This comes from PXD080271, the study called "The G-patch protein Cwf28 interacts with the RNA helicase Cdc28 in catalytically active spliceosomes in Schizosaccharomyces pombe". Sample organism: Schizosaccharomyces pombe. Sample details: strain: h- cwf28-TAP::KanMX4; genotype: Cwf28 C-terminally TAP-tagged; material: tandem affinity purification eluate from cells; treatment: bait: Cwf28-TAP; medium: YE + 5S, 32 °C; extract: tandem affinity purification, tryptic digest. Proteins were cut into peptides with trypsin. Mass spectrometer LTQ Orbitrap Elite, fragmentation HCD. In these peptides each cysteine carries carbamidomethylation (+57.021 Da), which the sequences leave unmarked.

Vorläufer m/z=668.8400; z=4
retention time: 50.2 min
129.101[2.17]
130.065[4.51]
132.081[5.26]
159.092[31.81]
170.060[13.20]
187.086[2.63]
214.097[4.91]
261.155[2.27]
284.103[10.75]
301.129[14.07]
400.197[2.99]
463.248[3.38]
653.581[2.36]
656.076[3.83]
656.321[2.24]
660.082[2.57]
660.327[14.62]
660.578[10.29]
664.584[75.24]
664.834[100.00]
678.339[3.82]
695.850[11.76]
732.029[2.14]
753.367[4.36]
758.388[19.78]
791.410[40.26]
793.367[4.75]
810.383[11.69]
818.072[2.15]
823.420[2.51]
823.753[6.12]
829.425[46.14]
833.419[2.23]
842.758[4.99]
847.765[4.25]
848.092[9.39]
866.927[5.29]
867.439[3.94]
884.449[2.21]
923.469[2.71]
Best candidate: WNVSRPSLLNDNRDVLDNTTTNK
Probability: 0.99
PTMs: none
Formula: C112H182N36O40
Calculated mass: 2671.3314 Da
Cleavages seen: 13 of 22
Source protein: Pre-mRNA-splicing factor spp42 (spp42, O14187)
Fragment assignments: 129.101 (y1-H2O); 159.092 (imm(W)); 261.155 (y2); 284.103 (b2-NH3); 301.129 (b2); 400.197 (b3); 463.248 (y4); 660.327 (y6-H2O); 664.584 (parent-NH3^4); 664.834 (parent-NH3^4 isotope); 678.339 (y6); 695.850 (y12^2); 753.367 (y13^2); 758.388 (y20^3); 791.410 (y21^3); 793.367 (y7); 810.383 (y14^2); 829.425 (y22^3); 842.758 (b22^3); 866.927 (y15^2); 923.469 (y16^2)